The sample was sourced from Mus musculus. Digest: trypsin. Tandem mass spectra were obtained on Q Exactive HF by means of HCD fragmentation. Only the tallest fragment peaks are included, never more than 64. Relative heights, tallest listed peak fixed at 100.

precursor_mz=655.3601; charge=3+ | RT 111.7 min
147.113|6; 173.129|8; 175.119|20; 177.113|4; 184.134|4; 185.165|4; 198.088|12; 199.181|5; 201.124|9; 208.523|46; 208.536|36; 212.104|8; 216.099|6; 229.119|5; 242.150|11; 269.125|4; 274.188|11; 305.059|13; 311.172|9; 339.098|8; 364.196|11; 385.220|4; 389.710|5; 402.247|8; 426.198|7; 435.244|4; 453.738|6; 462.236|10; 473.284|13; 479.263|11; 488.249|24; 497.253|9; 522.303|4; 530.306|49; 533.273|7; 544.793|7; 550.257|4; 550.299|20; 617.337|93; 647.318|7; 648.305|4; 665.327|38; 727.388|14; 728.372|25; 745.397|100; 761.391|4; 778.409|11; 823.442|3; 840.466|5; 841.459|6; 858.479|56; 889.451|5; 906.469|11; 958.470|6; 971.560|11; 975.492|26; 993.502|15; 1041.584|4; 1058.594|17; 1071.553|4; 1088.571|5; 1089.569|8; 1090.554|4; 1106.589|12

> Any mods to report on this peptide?
No.

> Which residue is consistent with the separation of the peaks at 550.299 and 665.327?
The match is aspartate (D): gap 115.028, residue mass 115.027.

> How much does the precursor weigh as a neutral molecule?
Using (m/z − 1.00728) × 3, the mass is 1963.058 Da.

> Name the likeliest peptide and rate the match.
PNGPLADLQSLLQSGAQVR, probability 0.99

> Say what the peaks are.
- 173.129: internal SL-CO
- 175.119: y1
- 198.088: internal QS-H2O
- 201.124: internal SL
- 212.104: b2
- 216.099: internal QS
- 229.119: internal DL
- 242.150: internal LQ
- 269.125: b3
- 274.188: y2
- 364.196: y7-H2O++
- 385.220: y3-NH3
- 402.247: y3
- 462.236: b5-NH3
- 473.284: y4
- 479.263: b5
- 522.303: a6
- 530.306: y5
- 533.273: b6-NH3
- 550.299: b6
- 617.337: y6
- 647.318: b7-H2O
- 648.305: b7-NH3
- 665.327: b7
- 727.388: y7-H2O
- 728.372: y7-NH3
- 745.397: y7
- 761.391: b8-NH3
- 778.409: b8
- 840.466: y8-H2O
- 841.459: y8-NH3
- 858.479: y8
- 889.451: b9-NH3
- 906.469: b9
- 971.560: y9
- 975.492: b10-H2O
- 993.502: b10
- 1058.594: y10
- 1088.571: b11-H2O
- 1089.569: b11-NH3
- 1106.589: b11

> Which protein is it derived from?
5'-3' exonuclease PLD3 (Pld3, O35405), residues 168 to 186.